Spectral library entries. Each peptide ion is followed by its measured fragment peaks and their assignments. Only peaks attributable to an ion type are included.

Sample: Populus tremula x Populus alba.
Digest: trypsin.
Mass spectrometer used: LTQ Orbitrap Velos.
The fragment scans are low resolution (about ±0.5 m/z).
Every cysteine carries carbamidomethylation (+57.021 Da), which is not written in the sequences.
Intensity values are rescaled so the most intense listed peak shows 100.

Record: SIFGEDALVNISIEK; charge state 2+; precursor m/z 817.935
[389.21, 11%] [y3] | [476.39, 26%] [y4] | [534.31, 9%] [b5] |
[589.34, 7%] [y5] | [703.45, 70%] [y6] | [704.40, 15%] [y6 isotope] |
[718.08, 100%] [y13++] | [802.54, 53%] [y7] | [803.55, 28%] [y7 isotope] |
[914.57, 12%] [b9-H2O] | [915.64, 34%] [y8] | [916.78, 9%] [y8 isotope] |
[932.56, 15%] [b9] | [986.60, 18%] [y9] | [1029.63, 20%] [b10-NH3] |
[1030.59, 11%] [b10-NH3 isotope] | [1101.74, 36%] [y10] | [1102.70, 18%] [y10 isotope] |
[1159.59, 23%] [b11] | [1246.75, 9%] [b12] | [1287.85, 15%] [y12] |
[1288.80, 15%] [y12 isotope]
Match probability: 0.99

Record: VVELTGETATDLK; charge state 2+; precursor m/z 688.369
[260.09, 11%] [y2] | [328.07, 20%] [b3] | [476.32, 23%] [y4] |
[514.30, 19%] [a5] | [542.29, 29%] [b5] | [648.22, 45%] [y6] |
[777.42, 16%] [y7] | [834.44, 100%] [y8] | [835.42, 47%] [y8 isotope] |
[935.51, 87%] [y9] | [936.58, 57%] [y9 isotope] | [1048.55, 39%] [y10] |
[1049.73, 20%] [y10 isotope] | [1177.72, 21%] [y11]
Match probability: 0.99

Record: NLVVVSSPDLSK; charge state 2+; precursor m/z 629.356
[200.15, 10%] [a2] | [228.12, 14%] [b2] | [309.25, 11%] [b3-H2O] |
[327.18, 70%] [b3] | [426.37, 41%] [b4] | [525.28, 49%] [b5] |
[646.38, 35%] [y6] | [647.39, 12%] [y6 isotope] | [733.40, 62%] [y7] |
[734.53, 22%] [y7 isotope] | [832.50, 82%] [y8] | [833.54, 35%] [y8 isotope] |
[913.62, 6%] [y9-H2O] | [931.62, 100%] [y9] | [932.67, 63%] [y9 isotope] |
[1030.73, 34%] [y10] | [1031.76, 22%] [y10 isotope] | [1111.70, 6%] [b11]
Match probability: 0.99

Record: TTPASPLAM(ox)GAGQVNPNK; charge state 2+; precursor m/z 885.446
[358.10, 5%] [y3] | [440.22, 3%] [b5-H2O] | [472.24, 4%] [y4] |
[473.30, 2%] [y4 isotope] | [656.93, 9%] [y13++] | [691.49, 3%] [y14-H2O++] |
[700.49, 7%] [y14++] | [756.47, 7%] [y7] | [775.72, 9%] [y16-H2O++] |
[784.59, 100%] [y16++] | [834.96, 8%] [y17++] | [1031.59, 6%] [y10] |
[1032.55, 2%] [y10 isotope] | [1102.61, 4%] [y11] | [1103.62, 1%] [y11 isotope] |
[1298.78, 2%] [b14] | [1299.75, 2%] [b14 isotope] | [1312.82, 18%] [y13] |
[1313.81, 11%] [y13 isotope] | [1399.85, 6%] [y14] | [1400.82, 2%] [y14 isotope] |
[1412.88, 3%] [b15] | [1413.82, 3%] [b15 isotope]
Match probability: 0.99